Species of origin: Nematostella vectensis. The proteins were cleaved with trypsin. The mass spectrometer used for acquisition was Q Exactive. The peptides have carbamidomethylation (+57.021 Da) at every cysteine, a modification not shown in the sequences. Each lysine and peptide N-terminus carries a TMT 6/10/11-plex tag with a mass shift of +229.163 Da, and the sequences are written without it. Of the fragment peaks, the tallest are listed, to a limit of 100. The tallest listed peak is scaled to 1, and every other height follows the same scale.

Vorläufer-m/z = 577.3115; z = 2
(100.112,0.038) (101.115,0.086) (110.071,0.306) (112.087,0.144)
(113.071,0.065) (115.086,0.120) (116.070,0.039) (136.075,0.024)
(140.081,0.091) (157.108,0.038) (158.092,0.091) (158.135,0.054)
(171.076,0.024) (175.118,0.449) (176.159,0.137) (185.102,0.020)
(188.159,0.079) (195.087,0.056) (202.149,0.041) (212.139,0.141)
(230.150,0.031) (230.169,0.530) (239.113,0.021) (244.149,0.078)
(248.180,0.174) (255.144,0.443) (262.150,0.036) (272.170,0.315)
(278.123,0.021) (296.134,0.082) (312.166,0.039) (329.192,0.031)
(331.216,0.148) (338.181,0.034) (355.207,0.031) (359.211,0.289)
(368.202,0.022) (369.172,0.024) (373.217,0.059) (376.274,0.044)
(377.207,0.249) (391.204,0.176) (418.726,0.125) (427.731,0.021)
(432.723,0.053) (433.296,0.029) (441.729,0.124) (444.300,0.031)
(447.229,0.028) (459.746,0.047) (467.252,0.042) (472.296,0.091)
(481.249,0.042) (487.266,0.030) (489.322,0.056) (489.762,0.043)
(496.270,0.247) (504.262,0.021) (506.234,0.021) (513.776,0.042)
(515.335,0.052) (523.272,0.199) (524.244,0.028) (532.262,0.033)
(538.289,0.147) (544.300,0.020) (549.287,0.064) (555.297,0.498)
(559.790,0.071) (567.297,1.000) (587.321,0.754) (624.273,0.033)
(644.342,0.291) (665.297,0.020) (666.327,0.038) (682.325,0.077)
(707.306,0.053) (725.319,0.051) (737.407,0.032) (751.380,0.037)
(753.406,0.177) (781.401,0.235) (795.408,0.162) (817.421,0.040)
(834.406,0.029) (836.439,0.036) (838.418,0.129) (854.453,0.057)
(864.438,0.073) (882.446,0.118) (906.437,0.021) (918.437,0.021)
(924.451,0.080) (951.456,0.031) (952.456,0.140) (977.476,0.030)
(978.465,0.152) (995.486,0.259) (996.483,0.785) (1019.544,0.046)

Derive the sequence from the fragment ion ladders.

The precursor appears at m/z 577.3115 with charge 2+; its neutral mass is 1152.608 Da.

y ladder, starting at 19.018 for water plus a proton, read from the C-terminus:
y1 175.118: +156.100 = R
y2 272.170: +97.052 = P
y3 373.217: +101.047 = T
y5 567.297: +194.080 = possibly G + H (order not shown)
y6 682.325: +115.028 = D
y7 795.408: +113.083 = L/I
Last y ion to MH+: 358.21 = E with the terminal +229.16

b ladder, read from the N-terminal end, beginning with a proton (1.007):
b1 359.211: +358.204 = E with the terminal +229.16
b2 472.296: +113.085 = L/I
b3 587.321: +115.025 = D
b4 644.342: +57.021 = G
b5 781.401: +137.059 = H
b6 882.446: +101.045 = T
Between the last b ion and the whole peptide (MH+ - H2O): 253.16 = possibly P + R (order not shown)

It matches ELDGHTPR, which is 1152.609 Da by calculation. These steps cannot tell L from I.

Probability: 99%
Peak annotations: 110.071 is imm(H), 112.087 is imm(R-NH3), 157.108 is y1-H2O, 158.092 is y1-NH3, 175.118 is y1, 195.087 is internal GH, 230.169 is tag ion, 239.113 is internal HT, 255.144 is y2-NH3, 272.170 is y2, 278.123 is internal GHT-H2O, 296.134 is internal GHT, 331.216 is a1, 355.207 is y3-H2O, 359.211 is b1, 373.217 is y3, 391.204 is b5++, 432.723 is b6-H2O++, 441.729 is b6++, 444.300 is a2, 472.296 is b2, 481.249 is b7-H2O++, 549.287 is y5-H2O, 567.297 is y5, 587.321 is b3, 644.342 is b4, 665.297 is y6-NH3, 682.325 is y6, 753.406 is a5, 781.401 is b5, 795.408 is y7, 854.453 is a6, 864.438 is b6-H2O, 882.446 is b6